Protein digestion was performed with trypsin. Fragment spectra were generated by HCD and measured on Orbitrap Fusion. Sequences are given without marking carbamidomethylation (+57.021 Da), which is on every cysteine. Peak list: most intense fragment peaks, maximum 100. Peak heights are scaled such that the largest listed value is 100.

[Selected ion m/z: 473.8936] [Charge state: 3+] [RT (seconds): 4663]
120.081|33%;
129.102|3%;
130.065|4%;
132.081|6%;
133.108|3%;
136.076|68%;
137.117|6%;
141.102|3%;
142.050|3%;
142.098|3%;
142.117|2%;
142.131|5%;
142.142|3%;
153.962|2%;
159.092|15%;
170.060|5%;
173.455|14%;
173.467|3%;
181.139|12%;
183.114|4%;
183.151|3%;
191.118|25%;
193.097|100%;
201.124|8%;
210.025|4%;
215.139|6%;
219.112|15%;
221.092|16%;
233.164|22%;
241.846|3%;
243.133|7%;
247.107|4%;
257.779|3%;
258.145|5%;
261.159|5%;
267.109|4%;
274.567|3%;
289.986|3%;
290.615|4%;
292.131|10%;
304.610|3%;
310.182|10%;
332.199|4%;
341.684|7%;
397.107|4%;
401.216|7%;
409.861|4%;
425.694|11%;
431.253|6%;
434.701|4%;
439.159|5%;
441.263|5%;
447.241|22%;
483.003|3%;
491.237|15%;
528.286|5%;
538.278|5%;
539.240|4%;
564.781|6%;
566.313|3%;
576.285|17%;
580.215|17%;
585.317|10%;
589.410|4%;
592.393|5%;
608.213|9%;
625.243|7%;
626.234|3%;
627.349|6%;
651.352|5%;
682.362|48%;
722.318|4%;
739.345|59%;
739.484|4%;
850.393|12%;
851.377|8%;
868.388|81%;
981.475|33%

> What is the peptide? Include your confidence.
GYAFIEYEHER[Label:13C(6)]
How sure: almost certain

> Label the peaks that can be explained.
F immonium	120.081
Y immonium	136.076
y(1)	181.139
internal AF-CO	191.118
a(2)	193.097
internal IE-CO	215.139
internal AF	219.112
b(2)	221.092
internal FI-CO	233.164
internal IE	243.133
internal FI	261.159
internal EH	267.109
b(3)	292.131
y(2)	310.182
internal AFI	332.199
y(6)-H2O^2+	425.694
y(6)^2+	434.701
y(3)	447.241
y(7)^2+	491.237
y(8)^2+	564.781
y(4)	576.285
y(5)-NH3	722.318
y(5)	739.345
y(6)-H2O	850.393
y(6)-NH3	851.377
y(6)	868.388
y(7)	981.475

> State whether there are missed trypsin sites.
Missed cleavages: none.

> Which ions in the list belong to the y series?
y1, y2, y3, y4, y5, y6, y7 and y8.